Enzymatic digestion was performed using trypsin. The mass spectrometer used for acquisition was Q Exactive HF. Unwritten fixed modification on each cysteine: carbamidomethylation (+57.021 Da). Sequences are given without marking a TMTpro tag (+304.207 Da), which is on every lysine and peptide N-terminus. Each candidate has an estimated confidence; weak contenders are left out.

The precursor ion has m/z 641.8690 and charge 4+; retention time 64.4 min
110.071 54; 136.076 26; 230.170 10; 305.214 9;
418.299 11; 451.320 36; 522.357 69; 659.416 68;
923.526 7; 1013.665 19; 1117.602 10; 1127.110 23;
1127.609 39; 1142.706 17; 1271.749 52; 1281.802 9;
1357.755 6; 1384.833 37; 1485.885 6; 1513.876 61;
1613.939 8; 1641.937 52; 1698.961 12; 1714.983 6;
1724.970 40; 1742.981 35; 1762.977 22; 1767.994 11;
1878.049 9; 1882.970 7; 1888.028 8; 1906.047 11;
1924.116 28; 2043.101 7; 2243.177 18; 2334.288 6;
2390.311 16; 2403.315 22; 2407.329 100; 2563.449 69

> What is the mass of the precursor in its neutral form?
Computed: 2563.447 Da. Method: (m/z − 1.00728) × 4.

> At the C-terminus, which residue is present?
K, lysine.

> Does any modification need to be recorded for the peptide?
No.

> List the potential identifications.
LYKEELEQTYHAK [high]

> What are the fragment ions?
ion	m/z
Imm-H	110.071
Imm-Y	136.076
tag ion	305.214
b1	418.299
y1	451.320
y2	522.357
y3	659.416
y5	923.526
b3	1013.665
b4	1142.706
b5	1271.749
b6	1384.833
a7	1485.885
b7	1513.876
a8	1613.939
b8	1641.937
a9	1714.983
b9-18	1724.970
b9	1742.981
a10	1878.049
b10-18	1888.028
b10	1906.047
b11	2043.101

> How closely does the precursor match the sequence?
Error 0.0 ppm vs. calculated m/z 641.8690.

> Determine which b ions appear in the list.
b1, b3, b4, b5, b6, b7, b8, b9, b10 and b11.

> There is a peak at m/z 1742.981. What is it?
Peak m/z 1742.981 -> b9: the first 9 residues (LYKEELEQT), charge 1+.

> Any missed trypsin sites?
1, namely after K3.